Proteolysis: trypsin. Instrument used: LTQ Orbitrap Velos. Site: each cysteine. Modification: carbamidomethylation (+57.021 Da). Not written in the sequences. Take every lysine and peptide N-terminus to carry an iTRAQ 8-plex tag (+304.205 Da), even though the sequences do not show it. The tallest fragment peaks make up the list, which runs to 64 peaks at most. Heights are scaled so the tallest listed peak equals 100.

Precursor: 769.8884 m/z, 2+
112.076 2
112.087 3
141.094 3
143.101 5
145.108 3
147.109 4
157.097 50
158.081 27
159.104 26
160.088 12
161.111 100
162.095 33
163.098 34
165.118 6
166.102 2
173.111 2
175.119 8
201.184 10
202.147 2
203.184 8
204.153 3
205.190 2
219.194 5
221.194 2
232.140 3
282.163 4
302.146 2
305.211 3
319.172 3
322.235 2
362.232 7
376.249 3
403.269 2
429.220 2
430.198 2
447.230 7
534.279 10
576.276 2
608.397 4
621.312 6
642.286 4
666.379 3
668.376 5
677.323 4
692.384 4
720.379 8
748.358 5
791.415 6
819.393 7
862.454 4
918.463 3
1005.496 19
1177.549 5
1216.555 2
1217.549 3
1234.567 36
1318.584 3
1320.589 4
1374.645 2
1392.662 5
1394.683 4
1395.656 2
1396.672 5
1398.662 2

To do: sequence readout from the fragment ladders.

Given a precursor m/z of 769.8884 and a charge of 2+, the neutral mass equals 1537.762 Da.

y series, C-terminal residue first, counted from water plus a proton (19.018):
y1 175.119: +156.101 = R
y2 232.140: +57.021 = G
y3 319.172: +87.032 = S
y4 447.230: +128.058 = Q
y5 576.276: +129.046 = E
y6 677.323: +101.047 = T
y7 748.358: +71.035 = A
y8 819.393: +71.035 = A
y9 918.463: +99.070 = V
y10 1005.496: +87.033 = S
y12 1177.549: +172.053 = a gap that could be D + G
Subtracting the last y ion from MH+: 361.22 = G with the terminal +304.21

b ladder (N-terminus first), start = proton (1.007):
b1 362.232: +361.225 = G with the terminal +304.21
b3 534.279: +172.047 = a gap that could be D + G
b4 621.312: +87.033 = S
b5 720.379: +99.067 = V
b6 791.415: +71.036 = A
b7 862.454: +71.039 = A

That gives G[172.047]SVAATEQSGR; these steps do not settle the rest.

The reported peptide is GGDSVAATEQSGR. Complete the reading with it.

GD accounts for the 172.047 gap (calc. 172.048).
The whole peptide comes to 1537.764 Da, against 1537.762 measured.

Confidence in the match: secure
Interpreted peaks: [(112.09, "imm R-NH3"), (175.12, "y1"), (232.14, "y2"), (302.15, "y3-NH3"), (305.21, "tag ion"), (319.17, "y3"), (362.23, "b1"), (429.22, "y4-H2O"), (430.20, "y4-NH3"), (447.23, "y4"), (534.28, "b3"), (576.28, "y5"), (621.31, "b4"), (677.32, "y6"), (692.38, "a5"), (720.38, "b5"), (748.36, "y7"), (791.42, "b6"), (819.39, "y8"), (862.45, "b7"), (918.46, "y9"), (1005.50, "y10"), (1177.55, "y12")]